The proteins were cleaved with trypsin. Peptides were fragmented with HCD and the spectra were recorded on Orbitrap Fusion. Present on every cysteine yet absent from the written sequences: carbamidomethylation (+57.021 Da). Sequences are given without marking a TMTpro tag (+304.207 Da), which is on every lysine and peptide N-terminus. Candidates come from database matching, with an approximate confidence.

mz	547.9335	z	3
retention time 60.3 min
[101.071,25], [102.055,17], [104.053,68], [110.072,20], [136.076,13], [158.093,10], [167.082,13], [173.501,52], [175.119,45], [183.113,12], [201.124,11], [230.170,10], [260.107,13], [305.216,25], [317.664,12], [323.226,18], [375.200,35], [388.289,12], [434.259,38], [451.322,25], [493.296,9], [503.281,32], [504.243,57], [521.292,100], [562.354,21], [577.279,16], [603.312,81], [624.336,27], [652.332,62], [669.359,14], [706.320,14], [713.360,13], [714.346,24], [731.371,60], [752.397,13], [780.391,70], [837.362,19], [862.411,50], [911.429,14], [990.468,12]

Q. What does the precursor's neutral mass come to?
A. 1640.779 Da, obtained as 3 × (m/z − 1.00728).

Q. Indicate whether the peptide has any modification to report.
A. None to report.

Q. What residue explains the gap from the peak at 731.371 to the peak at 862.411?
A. The observed gap, 131.040, agrees with the residue mass of methionine (M), 131.040.

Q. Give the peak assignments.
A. 101.071: imm(Q); 102.055: imm(E); 104.053: imm(M); 158.093: y1-17; 175.119: y1; 260.107: MQ internal; 305.216: whole tag; 375.200: y3; 434.259: b1; 493.296: a2; 503.281: b2-18; 504.243: y4; 521.292: b2; 603.312: y5; 624.336: a3; 652.332: b3; 713.360: y6-18; 714.346: y6-17; 731.371: y6; 752.397: a4; 780.391: b4; 862.411: y7; 911.429: b5; 990.468: y8

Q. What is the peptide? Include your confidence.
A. ESMQMQVEAER (0.99)

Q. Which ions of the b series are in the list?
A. b1, b2, b3, b4 and b5.

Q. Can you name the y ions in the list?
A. y1, y3, y4, y5, y6, y7 and y8.

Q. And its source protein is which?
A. Stomatin-like protein 2, mitochondrial (Stoml2, Q99JB2), residues 188 to 198.